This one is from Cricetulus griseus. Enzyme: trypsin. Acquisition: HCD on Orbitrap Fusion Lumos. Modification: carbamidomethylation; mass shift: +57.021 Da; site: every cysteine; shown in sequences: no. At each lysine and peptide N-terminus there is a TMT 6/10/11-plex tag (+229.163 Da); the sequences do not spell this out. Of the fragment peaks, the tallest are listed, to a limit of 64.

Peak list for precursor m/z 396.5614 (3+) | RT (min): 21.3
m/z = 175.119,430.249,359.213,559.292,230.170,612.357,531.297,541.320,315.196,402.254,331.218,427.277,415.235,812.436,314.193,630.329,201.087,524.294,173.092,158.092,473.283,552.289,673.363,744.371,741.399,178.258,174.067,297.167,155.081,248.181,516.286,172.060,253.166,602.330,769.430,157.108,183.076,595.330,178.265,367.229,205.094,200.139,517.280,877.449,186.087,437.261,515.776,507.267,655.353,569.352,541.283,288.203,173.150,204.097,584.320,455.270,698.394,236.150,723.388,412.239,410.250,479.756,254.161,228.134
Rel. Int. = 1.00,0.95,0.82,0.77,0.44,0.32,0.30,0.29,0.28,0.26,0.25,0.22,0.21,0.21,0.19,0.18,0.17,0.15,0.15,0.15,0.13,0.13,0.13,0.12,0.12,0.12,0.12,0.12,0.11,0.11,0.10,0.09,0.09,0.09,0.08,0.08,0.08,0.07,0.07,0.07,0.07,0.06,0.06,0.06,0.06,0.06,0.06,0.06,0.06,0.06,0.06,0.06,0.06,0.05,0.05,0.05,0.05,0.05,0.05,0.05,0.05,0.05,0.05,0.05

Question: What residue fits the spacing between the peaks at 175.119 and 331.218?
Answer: Spacing 156.099 -> arginine (R), residue mass 156.101.

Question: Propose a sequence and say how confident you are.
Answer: EAEANLRR
Certainty: very high, 99%

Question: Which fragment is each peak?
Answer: 175.119 is y1; 331.218 is y2; 315.196 is y5 2+; 415.235 is y7 2+; 359.213 is b1; 430.249 is b2; 559.292 is b3; 630.329 is b4; 744.371 is b5; 157.108 is y1-H2O; 158.092 is y1-NH3; 314.193 is y2-NH3; 427.277 is y3-NH3; 541.320 is y4-NH3; 612.357 is y5-NH3; 741.399 is y6-NH3; 812.436 is y7-NH3; 412.239 is b2-H2O; 541.283 is b3-H2O; 402.254 is a2; 531.297 is a3; 602.330 is a4; 173.092 is int. AE-CO; 183.076 is int. AE-H2O; 186.087 is int. AN; 200.139 is int. NL-CO; 201.087 is int. AE; 228.134 is int. NL; 455.270 is int. ANLR; 230.170 is tag ion

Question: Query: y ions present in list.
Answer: y1, y2, y5 and y7.